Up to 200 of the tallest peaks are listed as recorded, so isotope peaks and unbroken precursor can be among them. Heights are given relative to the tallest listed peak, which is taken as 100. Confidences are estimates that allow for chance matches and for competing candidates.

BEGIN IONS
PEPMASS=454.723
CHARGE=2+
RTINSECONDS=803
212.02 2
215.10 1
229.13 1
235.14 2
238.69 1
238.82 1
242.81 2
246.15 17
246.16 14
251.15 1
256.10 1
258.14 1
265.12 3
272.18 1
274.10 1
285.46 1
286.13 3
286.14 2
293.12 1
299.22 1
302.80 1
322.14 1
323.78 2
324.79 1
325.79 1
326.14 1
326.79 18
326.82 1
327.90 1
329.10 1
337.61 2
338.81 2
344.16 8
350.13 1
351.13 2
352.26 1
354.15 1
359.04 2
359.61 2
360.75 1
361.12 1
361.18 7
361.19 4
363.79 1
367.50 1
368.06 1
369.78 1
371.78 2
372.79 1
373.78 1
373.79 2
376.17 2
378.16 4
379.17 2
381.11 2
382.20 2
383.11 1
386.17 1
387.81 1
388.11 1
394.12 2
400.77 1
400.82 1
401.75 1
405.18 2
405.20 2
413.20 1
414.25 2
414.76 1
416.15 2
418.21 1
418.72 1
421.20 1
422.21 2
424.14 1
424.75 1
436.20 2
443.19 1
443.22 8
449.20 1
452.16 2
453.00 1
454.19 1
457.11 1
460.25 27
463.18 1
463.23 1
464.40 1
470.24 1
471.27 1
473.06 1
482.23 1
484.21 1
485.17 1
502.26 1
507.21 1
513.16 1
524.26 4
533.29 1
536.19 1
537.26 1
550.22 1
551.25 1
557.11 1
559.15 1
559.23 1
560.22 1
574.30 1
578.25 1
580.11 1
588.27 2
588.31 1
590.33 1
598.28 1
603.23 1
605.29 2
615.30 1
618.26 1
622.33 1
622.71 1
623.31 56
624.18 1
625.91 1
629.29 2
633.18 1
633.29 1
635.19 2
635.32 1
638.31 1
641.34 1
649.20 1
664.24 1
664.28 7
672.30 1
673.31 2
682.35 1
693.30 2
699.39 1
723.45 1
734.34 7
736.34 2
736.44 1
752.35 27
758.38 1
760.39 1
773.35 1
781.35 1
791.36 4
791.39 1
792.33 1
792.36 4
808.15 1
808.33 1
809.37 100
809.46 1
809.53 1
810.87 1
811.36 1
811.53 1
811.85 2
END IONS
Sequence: VGEYVDAR
Chance of being right: 99%
Next best: none
PTMs: none | Elemental formula: C39H61N11O14 | Backbone bonds with an ion: 7 of 7 | Organism: Bos taurus | Measured neutral mass: 907.431 Da | Order not fixed by the main ion series: none
Ions assigned:
215.10 → internal VD
229.13 → y2-17
246.15 → y2
258.14 → a3
286.14 → b3
344.16 → y3-17
350.13 → internal GEY
361.18 → y3
378.16 → internal YVD
379.17 → internal YVD+i
405.20 → y7^2
421.20 → a4
443.22 → y4-17
449.20 → b4
460.25 → y4
507.21 → internal EYVD
605.29 → y5-18
623.31 → y5
734.34 → b7
752.35 → y6
791.36 → y7-18
809.37 → y7

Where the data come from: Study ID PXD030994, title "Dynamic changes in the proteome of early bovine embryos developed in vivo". Species of origin: Bos taurus. Embryo pools lysed, reduced, alkylated and Trypsin/LysC digested with PreOmics iST kit; one embryo-equivalent (~300 ng) on Aurora C18 nanoLC column, 120 min gradient, timsTOF Pro DDA-PASEF; spectral counting quantification. Proteolysis was carried out with trypsin. MS instrument: timsTOF Pro.